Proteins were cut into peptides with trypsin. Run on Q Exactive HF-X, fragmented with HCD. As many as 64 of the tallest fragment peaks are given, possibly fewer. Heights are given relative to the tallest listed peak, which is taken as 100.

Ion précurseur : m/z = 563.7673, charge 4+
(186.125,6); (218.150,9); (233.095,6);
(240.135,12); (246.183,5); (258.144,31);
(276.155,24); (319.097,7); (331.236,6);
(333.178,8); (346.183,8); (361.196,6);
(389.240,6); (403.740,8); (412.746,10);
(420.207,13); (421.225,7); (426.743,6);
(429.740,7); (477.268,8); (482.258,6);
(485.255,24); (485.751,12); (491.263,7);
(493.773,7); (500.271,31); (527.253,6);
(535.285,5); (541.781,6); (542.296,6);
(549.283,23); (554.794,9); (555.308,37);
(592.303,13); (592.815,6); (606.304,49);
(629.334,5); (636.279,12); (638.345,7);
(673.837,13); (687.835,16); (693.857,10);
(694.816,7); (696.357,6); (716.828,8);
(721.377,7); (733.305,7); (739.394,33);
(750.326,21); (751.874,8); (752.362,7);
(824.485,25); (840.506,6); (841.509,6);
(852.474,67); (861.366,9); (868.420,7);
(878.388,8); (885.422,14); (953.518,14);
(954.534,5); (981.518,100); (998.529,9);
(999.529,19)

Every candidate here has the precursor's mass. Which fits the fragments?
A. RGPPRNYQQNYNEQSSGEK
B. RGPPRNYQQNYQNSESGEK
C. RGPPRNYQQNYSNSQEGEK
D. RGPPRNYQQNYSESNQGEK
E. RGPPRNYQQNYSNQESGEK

Choose B, RGPPRNYQQNYQNSESGEK.

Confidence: 99%
Fragment assignments: y2-H2O = 258.144; y2 = 276.155; y3 = 333.178; y4 = 420.207; b7++ = 421.225; b8++ = 485.255; b9++ = 549.283; b10++ = 606.304; y6 = 636.279; b11++ = 687.835; y7-NH3 = 733.305; y7 = 750.326; b12++ = 751.874; y8-NH3 = 861.366; y8 = 878.388